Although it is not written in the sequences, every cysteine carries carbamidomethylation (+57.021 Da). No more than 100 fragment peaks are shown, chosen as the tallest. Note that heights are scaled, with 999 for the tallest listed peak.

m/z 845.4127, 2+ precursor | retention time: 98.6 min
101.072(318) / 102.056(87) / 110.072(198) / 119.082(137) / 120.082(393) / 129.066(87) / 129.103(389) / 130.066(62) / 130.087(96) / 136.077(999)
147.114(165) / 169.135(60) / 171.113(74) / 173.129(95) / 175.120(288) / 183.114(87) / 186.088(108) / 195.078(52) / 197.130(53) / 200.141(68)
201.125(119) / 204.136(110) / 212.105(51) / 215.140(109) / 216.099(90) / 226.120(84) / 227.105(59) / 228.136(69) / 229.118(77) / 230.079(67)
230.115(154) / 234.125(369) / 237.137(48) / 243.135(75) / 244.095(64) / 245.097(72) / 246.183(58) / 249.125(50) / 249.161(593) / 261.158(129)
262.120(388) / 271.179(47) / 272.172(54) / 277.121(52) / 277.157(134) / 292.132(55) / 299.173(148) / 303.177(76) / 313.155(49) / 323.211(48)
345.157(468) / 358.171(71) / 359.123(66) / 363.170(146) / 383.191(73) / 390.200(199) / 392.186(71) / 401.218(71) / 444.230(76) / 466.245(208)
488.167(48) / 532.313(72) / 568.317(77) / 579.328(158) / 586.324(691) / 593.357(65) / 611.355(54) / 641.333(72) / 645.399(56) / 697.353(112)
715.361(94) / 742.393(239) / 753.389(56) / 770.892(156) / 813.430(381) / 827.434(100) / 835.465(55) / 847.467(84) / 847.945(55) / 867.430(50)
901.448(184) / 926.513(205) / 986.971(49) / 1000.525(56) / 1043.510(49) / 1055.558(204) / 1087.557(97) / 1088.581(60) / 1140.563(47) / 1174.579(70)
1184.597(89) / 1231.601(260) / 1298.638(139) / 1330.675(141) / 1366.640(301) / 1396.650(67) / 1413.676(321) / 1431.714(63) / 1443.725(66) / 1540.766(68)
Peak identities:
- 101.072: imm(Q)
- 102.056: imm(E)
- 136.077: imm(Y)
- 175.120: y1+
- 249.161: a2+
- 277.157: b2+
- 303.177: y2+
- 359.123: int. DNE
- 392.186: b3+
- 466.245: y3+
- 488.167: int. DNEE
- 579.328: y4+
- 742.393: y5+
- 813.430: y6+
- 926.513: y7+
- 1055.558: y8+
- 1184.597: y9+
- 1298.638: y10+
- 1396.650: y11-NH3+
- 1413.676: y11+
Likeliest peptide: YIDNEELAYIYQR - 0.99
Formula: C77H112N18O25; Precursor mass error: +3.7 ppm; Intensity explained: 34%; Backbone bonds with an ion: 11 of 12; Source protein: Ubiquinone biosynthesis protein COQ4, mitochondrial (COQ4, Q5AI44); Protein positions: 188-200; Protein's organism: Candida albicans; Measured neutral mass: 1688.811 Da
Further peaks fit a co-eluting peptide: TQQYLEDLPPKFEDSEPIPER (3+, m/z 844.42): b2+ 230.115, b3+ 358.171, y3+ 401.218, y5+ 611.355, y7+ 827.434, y12+ 1443.725, y13+ 1540.766

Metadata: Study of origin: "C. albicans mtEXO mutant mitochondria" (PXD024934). The sample was obtained from Candida albicans. Conditions of this sample: material: isolated mitochondria; extract: FASP trypsin digest. The digestion used trypsin. Instrument = LTQ Orbitrap Elite; fragmentation = HCD.